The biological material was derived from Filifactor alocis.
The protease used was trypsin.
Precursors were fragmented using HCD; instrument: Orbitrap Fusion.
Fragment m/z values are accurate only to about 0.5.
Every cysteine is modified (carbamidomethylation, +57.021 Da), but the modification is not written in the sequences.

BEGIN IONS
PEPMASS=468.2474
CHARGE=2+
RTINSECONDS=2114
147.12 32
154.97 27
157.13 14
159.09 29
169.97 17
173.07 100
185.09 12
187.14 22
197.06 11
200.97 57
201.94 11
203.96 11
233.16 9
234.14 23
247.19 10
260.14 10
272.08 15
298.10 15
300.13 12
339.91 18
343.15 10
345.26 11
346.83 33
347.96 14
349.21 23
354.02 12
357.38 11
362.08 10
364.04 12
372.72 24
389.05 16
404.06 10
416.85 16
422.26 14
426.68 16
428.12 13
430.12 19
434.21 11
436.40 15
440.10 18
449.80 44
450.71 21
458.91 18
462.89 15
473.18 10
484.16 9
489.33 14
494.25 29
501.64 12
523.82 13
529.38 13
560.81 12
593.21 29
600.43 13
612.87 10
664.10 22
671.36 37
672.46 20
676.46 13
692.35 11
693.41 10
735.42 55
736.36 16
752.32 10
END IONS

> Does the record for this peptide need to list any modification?
Yes, it is modified: oxidation on M6.

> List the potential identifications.
AEAAVM[+15.9949]LSK
P(correct): 99%
Also possible: none in contention

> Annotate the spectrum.
a2 = 173.07, b2 = 200.97, y7 = 735.42, y1 = 147.12, y5 = 593.21, y4 = 494.25, y2 = 234.14, y7 isotope = 736.36, b3 = 272.08, b4 = 343.15